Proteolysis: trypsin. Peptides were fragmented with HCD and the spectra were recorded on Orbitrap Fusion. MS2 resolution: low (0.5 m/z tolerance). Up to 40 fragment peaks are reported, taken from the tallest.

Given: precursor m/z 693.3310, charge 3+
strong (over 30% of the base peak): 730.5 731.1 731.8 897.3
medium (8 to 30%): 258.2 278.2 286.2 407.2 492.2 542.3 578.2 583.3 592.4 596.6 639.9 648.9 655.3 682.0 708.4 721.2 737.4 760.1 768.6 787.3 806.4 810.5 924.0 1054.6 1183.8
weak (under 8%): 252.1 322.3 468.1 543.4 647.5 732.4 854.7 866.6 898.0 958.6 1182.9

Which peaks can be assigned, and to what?
y(16)^2	897.3
b(2)	286.2
a(2)	258.2
y(2)	278.2
y(14)^2	787.3
y(8)^2	492.2
y(10)^2	596.6
y(9)	1054.6
y(12)^2	682.0
y(15)-H2O^2	806.4
b(12)-H2O^2	647.5
y(7)	854.7

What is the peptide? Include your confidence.
VWYGIPGNHAESFENVMK
ID confidence: near certain

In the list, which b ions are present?
b2.

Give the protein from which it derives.
Lysine-specific demethylase JMJ14 (JMJ14, Q8GUI6), residues 328 to 345 (other genes whose proteins hold it: 3).

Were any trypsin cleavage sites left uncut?
Missed cleavages: none.